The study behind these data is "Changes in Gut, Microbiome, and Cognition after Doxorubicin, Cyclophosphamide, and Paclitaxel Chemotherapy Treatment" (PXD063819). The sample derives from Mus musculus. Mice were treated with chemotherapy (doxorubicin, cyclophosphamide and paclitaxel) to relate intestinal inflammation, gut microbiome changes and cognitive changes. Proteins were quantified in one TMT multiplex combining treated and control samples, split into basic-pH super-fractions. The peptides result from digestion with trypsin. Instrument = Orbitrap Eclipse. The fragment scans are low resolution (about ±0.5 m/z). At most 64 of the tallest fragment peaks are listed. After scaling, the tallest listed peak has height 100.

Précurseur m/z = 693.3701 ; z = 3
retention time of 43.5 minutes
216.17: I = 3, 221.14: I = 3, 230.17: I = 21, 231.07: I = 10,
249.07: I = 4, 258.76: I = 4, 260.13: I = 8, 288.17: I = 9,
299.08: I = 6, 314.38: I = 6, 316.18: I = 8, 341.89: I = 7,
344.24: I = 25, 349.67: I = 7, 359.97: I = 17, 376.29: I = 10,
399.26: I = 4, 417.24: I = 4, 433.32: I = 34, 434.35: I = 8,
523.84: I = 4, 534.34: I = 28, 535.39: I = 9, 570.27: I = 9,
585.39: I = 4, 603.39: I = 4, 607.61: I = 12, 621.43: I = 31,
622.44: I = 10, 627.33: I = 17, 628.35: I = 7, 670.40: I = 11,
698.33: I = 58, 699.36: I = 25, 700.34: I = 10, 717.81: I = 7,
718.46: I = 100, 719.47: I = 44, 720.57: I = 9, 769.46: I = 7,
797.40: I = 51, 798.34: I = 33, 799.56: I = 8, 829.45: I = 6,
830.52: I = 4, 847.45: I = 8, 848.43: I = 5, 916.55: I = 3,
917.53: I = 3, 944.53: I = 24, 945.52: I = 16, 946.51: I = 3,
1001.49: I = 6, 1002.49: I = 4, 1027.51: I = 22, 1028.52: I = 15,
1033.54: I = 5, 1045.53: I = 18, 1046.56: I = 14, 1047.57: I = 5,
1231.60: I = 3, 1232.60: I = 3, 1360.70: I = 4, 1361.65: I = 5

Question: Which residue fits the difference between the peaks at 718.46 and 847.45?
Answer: Taking the difference yields 128.99, in agreement with glutamate (E), residue mass 129.04.

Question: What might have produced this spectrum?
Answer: [TMT6plex]-NPEGAVFTWEPSTGK[TMT6plex] - near certain, 99%

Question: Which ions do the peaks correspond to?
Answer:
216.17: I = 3 unknown, 221.14: I = 3 unknown, 230.17: I = 21 unknown, 231.07: I = 10 unknown,
249.07: I = 4 unknown, 258.76: I = 4 unknown, 260.13: I = 8 unknown, 288.17: I = 9 unknown,
299.08: I = 6 unknown, 314.38: I = 6 unknown, 316.18: I = 8 a1, 341.89: I = 7 unknown,
344.24: I = 25 b1, 349.67: I = 7 unknown, 359.97: I = 17 y5^2, 376.29: I = 10 y1,
399.26: I = 4 unknown, 417.24: I = 4 unknown, 433.32: I = 34 y2, 434.35: I = 8 y2 iso1,
523.84: I = 4 unknown, 534.34: I = 28 y3, 535.39: I = 9 y3 iso1, 570.27: I = 9 b3,
585.39: I = 4 unknown, 603.39: I = 4 y4-H2O, 607.61: I = 12 b9-H2O^2, 621.43: I = 31 y4,
622.44: I = 10 y4 iso1, 627.33: I = 17 b4, 628.35: I = 7 b4 iso1, 670.40: I = 11 a5,
698.33: I = 58 b5, 699.36: I = 25 b5 iso1, 700.34: I = 10 unknown, 717.81: I = 7 unknown,
718.46: I = 100 y5, 719.47: I = 44 y5 iso1, 720.57: I = 9 unknown, 769.46: I = 7 a6,
797.40: I = 51 b6, 798.34: I = 33 b6 iso1, 799.56: I = 8 unknown, 829.45: I = 6 y6-H2O,
830.52: I = 4 unknown, 847.45: I = 8 y6, 848.43: I = 5 y6 iso1, 916.55: I = 3 unknown,
917.53: I = 3 unknown, 944.53: I = 24 b7, 945.52: I = 16 b7 iso1, 946.51: I = 3 unknown,
1001.49: I = 6 unknown, 1002.49: I = 4 unknown, 1027.51: I = 22 b8-H2O, 1028.52: I = 15 b8-H2O iso1,
1033.54: I = 5 y7, 1045.53: I = 18 b8, 1046.56: I = 14 b8 iso1, 1047.57: I = 5 unknown,
1231.60: I = 3 b9, 1232.60: I = 3 b9 iso1, 1360.70: I = 4 b10, 1361.65: I = 5 unknown

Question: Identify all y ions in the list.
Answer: y1, y2, y3, y4, y5, y6 and y7.

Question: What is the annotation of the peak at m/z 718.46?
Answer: m/z 718.46 is labelled y5, which refers to the last 5 residues (PSTGK), charge 1+.

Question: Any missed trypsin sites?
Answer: Missed sites: 0.

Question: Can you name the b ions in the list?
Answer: b1, b3, b4, b5, b6, b7, b8, b9 and b10.